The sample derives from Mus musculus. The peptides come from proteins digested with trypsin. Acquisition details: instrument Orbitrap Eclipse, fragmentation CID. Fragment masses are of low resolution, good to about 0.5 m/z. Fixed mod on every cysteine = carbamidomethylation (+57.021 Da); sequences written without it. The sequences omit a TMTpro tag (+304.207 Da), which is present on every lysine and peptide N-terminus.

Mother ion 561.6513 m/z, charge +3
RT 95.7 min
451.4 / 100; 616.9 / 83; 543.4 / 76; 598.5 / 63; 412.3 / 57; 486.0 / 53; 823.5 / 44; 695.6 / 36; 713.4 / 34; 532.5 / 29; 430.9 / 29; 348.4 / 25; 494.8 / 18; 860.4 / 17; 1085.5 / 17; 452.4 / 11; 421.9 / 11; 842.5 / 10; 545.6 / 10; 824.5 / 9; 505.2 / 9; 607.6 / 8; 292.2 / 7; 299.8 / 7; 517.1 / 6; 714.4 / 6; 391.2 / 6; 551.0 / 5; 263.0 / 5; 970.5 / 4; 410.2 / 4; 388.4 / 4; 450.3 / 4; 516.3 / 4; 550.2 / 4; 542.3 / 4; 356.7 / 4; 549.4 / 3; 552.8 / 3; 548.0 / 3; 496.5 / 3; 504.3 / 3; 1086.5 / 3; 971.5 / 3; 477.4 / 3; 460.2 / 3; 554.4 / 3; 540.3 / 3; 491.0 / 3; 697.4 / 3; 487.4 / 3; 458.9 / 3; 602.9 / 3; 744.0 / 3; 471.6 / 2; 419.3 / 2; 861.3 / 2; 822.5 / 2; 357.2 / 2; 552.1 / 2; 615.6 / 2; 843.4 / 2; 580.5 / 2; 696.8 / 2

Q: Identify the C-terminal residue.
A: Lysine, i.e. K.

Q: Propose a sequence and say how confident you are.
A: NIYQFDFK 0.99

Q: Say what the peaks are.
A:
  348.4 b3^2 or y3-H2O^2
  391.2 a1
  412.3 b4^2
  419.3 b1
  421.9 y4-H2O^2
  430.9 y4^2
  451.4 y1
  452.4 y1 13C
  486.0 b5^2
  494.8 y5^2
  532.5 b2
  543.4 b6^2
  598.5 y2
  616.9 b7^2
  695.6 b3
  713.4 y3
  714.4 y3 13C
  823.5 b4
  824.5 b4 13C
  842.5 y4-H2O
  843.4 y4-H2O 13C
  860.4 y4
  861.3 y4 13C
  970.5 b5
  971.5 b5 13C
  1085.5 b6
  1086.5 b6 13C

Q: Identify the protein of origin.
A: Inositol polyphosphate-5-phosphatase A (Inpp5a, Q7TNC9), residues 116 to 123.

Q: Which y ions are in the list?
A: y1, y2, y3, y4 and y5.

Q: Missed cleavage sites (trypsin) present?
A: No.

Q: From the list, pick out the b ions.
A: b1, b2, b3, b4, b5, b6 and b7.